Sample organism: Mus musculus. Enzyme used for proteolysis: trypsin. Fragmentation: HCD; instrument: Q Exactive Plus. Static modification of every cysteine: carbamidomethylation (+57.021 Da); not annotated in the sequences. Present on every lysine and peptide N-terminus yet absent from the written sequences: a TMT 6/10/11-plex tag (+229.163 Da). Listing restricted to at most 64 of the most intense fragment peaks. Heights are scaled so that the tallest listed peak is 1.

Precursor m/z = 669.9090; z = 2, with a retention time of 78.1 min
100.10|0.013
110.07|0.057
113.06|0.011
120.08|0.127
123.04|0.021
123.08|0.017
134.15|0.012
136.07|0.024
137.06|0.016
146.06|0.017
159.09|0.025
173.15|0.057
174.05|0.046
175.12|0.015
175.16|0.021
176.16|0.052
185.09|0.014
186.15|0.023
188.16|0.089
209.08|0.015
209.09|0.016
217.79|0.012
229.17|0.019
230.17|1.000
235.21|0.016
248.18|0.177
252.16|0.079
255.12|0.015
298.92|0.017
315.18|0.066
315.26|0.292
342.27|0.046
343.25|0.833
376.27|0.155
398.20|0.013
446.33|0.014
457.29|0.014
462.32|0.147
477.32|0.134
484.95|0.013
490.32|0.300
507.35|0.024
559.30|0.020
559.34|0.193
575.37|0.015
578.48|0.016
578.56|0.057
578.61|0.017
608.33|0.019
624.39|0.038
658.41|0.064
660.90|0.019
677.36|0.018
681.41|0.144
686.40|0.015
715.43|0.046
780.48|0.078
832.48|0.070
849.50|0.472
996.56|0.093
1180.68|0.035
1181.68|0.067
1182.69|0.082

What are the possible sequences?
IFQPFTK, probability 0.85

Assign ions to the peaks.
120.08  F immonium
230.17  whole tag
315.26  a1
343.25  b1
376.27  y1
462.32  a2
477.32  y2
490.32  b2
624.39  y3
660.90  prec-H2O^2+
715.43  b4
832.48  y5-NH3
849.50  y5
996.56  y6